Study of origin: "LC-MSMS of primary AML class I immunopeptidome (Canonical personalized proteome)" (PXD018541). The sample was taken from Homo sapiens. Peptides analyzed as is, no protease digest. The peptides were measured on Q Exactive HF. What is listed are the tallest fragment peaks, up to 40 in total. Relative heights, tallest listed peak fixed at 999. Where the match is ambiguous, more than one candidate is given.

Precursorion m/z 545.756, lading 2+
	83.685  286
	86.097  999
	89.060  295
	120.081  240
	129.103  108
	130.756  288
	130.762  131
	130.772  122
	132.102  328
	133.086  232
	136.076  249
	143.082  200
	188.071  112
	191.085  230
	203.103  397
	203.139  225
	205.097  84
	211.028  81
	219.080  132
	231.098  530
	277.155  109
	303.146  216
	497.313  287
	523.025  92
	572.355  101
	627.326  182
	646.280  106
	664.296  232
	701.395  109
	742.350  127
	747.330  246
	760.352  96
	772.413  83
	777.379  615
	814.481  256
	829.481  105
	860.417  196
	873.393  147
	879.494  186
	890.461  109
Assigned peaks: 86.097 (imm. L/I), 120.081 (imm. F), 203.103 (a2+), 231.098 (b2+), 303.146 (y2+), 646.280 (y5+), 747.330 (y6+), 860.417 (y7+)
Leading candidate: TEITDDLHF
How sure: 99%
Mods: none
Bonds covered: 4 of 8
Observed mass: 1089.497 Da